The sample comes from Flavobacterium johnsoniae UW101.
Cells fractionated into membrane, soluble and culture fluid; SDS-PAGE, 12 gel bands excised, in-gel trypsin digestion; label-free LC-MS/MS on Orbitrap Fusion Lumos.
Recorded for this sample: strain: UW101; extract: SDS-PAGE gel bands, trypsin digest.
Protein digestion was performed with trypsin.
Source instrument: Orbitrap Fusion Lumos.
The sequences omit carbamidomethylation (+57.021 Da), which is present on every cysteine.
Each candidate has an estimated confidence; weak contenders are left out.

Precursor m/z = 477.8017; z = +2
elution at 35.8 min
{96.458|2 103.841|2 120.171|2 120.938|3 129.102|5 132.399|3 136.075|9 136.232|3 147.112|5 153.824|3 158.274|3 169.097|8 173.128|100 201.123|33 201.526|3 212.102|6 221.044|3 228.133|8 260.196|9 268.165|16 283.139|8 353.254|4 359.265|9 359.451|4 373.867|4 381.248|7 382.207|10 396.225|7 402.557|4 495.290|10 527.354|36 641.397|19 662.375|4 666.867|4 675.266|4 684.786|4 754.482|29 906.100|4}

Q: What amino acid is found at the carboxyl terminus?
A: K (lysine).

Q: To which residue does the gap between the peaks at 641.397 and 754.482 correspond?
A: The peaks are 113.085 apart, matching leucine or isoleucine (L/I) with residue mass 113.084.

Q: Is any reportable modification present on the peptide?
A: None.

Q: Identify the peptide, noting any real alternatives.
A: SLLNPAVIK, almost certain, 99%

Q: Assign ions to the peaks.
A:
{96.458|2 [?] 103.841|2 [?] 120.171|2 [?] 120.938|3 [?] 129.102|5 [y1-18] 132.399|3 [?] 136.075|9 [?] 136.232|3 [?] 147.112|5 [y1] 153.824|3 [?] 158.274|3 [?] 169.097|8 [PA internal] 173.128|100 [a2] 201.123|33 [b2] 201.526|3 [?] 212.102|6 [NP internal] 221.044|3 [?] 228.133|8 [LN internal] 260.196|9 [y2] 268.165|16 [PAV internal] 283.139|8 [NPA internal] 353.254|4 [?] 359.265|9 [y3] 359.451|4 [?] 373.867|4 [?] 381.248|7 [PAVI internal] 382.207|10 [NPAV internal] 396.225|7 [LNPA internal] 402.557|4 [?] 495.290|10 [?] 527.354|36 [y5] 641.397|19 [y6] 662.375|4 [?] 666.867|4 [?] 675.266|4 [?] 684.786|4 [?] 754.482|29 [y7] 906.100|4 [?]}

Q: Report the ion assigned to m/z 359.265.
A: mz=359.265; ion=y3; description=the last 3 residues (VIK), charge 1+